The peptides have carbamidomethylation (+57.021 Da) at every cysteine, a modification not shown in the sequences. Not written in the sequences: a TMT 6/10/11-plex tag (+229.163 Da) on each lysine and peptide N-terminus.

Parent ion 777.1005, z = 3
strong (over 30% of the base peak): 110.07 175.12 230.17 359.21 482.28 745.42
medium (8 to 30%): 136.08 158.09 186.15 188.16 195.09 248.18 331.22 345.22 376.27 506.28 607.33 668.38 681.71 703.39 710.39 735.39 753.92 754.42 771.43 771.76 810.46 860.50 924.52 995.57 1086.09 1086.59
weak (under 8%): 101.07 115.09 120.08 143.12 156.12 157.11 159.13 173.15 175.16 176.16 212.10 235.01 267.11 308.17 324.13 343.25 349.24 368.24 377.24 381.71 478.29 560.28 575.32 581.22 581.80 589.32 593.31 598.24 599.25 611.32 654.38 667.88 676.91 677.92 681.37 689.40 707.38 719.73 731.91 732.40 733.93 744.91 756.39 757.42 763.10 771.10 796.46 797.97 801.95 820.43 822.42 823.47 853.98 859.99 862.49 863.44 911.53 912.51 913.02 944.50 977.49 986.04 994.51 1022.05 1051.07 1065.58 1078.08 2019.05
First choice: EFTQQNKATLVEHGIR - very strong, 99%
Elemental formula: C97[13C]8H171N27[15N]2O30; Explained intensity: 64%; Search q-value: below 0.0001
Fragment ions: y1 (175.12), y3 (345.22), y4 (482.28), y5 (611.32), y6 (710.39), y7 (823.47), y8 (924.52), y9 (995.57), y10^2 (676.91), y11^2 (733.93), y12^2 (797.97), y14^2 (912.51), y15^2 (986.04), b1 (359.21), b2 (506.28), b3 (607.33), b4 (735.39), b5 (863.44), b6 (977.49), b7^2 (667.88), b8^2 (703.39), b9^2 (753.92), b10^2 (810.46), b11^2 (859.99), b15^2 (1078.08), y1-H2O (157.11), y1-NH3 (158.09), y5-H2O (593.31), b3-H2O (589.32), b9-H2O^2 (744.91), b10-NH3^2 (801.95), a1 (331.22), a2 (478.29), p-H2O^3 (771.10), p-NH3^3 (771.43), int. HG (195.09), int. EH (267.11), int. HGI (308.17), int. EHG (324.13), immonium Q (101.07), immonium H (110.07), immonium F (120.08), intact tag (230.17), b7^2 13C (668.38), b9^2 13C (754.42), p-NH3^3 13C (771.76), b11^2 13C (860.50)

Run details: Taxonomy: Mus musculus. The sample: material: CD4+ T cell blasts; extract: streptavidin affinity purification; mixed: p110δ-AviTag vs control pull-down, unstimulated vs TCR-stimulated. Protease used: trypsin. For these measurements the instrument was Q Exactive Plus and fragmentation was done by HCD.